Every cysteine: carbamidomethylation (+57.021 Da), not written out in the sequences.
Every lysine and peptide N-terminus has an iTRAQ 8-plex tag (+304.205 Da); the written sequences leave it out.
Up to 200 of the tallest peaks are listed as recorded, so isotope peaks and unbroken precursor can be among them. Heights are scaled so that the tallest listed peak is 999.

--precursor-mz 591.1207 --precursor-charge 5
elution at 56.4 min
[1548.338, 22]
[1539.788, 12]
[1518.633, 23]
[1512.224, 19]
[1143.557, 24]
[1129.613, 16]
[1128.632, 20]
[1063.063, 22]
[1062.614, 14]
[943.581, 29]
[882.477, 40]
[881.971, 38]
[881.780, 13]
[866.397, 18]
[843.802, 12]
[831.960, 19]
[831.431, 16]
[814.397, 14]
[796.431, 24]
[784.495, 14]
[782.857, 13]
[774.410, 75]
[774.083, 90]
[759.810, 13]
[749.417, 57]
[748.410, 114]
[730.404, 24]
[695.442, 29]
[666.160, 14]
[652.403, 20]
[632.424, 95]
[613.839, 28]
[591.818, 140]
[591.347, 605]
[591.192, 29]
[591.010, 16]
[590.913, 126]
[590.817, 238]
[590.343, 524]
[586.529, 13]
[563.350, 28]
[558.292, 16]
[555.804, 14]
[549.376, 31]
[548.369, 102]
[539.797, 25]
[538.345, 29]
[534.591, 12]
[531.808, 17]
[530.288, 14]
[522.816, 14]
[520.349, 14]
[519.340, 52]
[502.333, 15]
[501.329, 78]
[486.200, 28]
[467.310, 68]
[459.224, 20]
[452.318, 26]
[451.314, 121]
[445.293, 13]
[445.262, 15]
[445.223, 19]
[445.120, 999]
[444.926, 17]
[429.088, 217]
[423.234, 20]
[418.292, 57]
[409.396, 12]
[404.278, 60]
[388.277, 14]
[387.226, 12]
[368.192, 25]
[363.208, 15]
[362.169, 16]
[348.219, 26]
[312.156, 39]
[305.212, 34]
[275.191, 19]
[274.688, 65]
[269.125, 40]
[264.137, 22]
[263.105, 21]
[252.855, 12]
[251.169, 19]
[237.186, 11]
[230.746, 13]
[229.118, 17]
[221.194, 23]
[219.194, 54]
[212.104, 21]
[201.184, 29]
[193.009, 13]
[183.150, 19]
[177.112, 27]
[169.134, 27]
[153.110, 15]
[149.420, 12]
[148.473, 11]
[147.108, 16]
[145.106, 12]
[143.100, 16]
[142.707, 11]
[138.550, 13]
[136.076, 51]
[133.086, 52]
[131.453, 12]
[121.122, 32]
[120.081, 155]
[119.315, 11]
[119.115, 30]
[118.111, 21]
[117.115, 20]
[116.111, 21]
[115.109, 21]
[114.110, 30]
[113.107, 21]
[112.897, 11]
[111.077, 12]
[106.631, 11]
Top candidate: VQTDPPSVPICDLYPNGVFPK (fairly confident, 90%)
PTMs: only the fixed ones
Matched intensity: 17%
Order not shown by the fragments: Q2-D4, P5-V8, P9-Y14, P15-V18
Annotated peaks:
451.314: y_1
748.410: b_4
548.369: y_2
274.688: y_2++
404.278: b_1
749.417: b_4 M+1
136.076: immonium Y
305.212: tag ion
121.122: reporter ion
549.376: y_2 M+1
119.115: reporter ion
114.110: reporter ion
695.442: y_3
348.219: y_3++
452.318: y_1 M+1
730.404: b_4-H2O
118.111: reporter ion
113.107: reporter ion
115.109: reporter ion
116.111: reporter ion
117.115: reporter ion
1128.632: b_8
275.191: y_2++ M+1
531.808: y_7++
1062.614: y_7

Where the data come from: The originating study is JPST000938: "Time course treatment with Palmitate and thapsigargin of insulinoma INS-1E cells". Material from Rattus rattus was analysed. Conditions of this sample: material: INS-1E insulinoma cells; strain: INS-1E. Cleaved with trypsin. The instrument was LTQ Orbitrap Velos, and the fragmentation method was HCD.